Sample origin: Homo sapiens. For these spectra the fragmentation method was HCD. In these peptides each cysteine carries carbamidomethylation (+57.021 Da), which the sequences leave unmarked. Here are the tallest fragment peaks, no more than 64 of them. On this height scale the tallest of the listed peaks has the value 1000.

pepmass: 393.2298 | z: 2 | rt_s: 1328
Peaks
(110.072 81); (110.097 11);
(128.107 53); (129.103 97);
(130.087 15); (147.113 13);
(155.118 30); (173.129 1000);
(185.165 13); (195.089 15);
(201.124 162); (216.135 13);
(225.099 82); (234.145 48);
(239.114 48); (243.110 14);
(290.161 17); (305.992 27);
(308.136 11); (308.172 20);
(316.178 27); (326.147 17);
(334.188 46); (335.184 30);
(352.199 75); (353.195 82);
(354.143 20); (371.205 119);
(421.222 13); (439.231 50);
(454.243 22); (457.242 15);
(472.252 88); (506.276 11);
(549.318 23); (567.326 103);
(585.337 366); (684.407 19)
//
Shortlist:
1) TVLTHSK [0.99]
Modified residues: none
Monoisotopic mass: 784.4443 Da
Source protein: UDP-glucuronosyltransferase 2A3 (UGT2A3, Q6UWM9)
Species: Homo sapiens
Neutral mass: 784.445 Da
Explained peaks:
110.07	immonium H
129.10	y1-H2O+
130.09	y1-NH3+
147.11	y1+
173.13	a2+
201.12	b2+
216.14	y2-H2O+
225.10	int. HS
234.15	y2+
239.11	int. TH
308.14	int. THS-H2O
326.15	int. THS
334.19	int. LTH-H2O
352.20	int. LTH
353.20	y3-H2O+
371.21	y3+
439.23	int. LTHS
454.24	y4-H2O+
472.25	y4+
567.33	y5-H2O+
585.34	y5+
684.41	y6+